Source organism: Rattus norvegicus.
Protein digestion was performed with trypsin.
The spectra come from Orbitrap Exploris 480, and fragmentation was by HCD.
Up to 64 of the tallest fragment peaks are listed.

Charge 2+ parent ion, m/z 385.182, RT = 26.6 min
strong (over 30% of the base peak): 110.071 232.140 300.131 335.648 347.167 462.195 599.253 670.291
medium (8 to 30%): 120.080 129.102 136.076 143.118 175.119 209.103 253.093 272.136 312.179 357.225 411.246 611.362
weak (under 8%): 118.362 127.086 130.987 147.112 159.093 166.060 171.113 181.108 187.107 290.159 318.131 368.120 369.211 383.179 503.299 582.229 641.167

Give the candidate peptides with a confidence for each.
VAHDDGR 99%

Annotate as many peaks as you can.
{"110.071": "imm H", "143.118": "a2", "171.113": "b2", "175.119": "y1", "181.108": "internal AH-CO", "209.103": "internal AH", "232.140": "y2", "253.093": "internal HD", "290.159": "b3-H2O", "300.131": "y5++", "335.648": "y6++", "347.167": "y3", "368.120": "internal HDD", "462.195": "y4", "582.229": "y5-NH3", "599.253": "y5", "670.291": "y6"}

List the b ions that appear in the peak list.
b2.

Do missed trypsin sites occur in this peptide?
None.

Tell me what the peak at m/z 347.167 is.
mz=347.167; ion=y3; description=the last 3 residues (DGR), charge 1+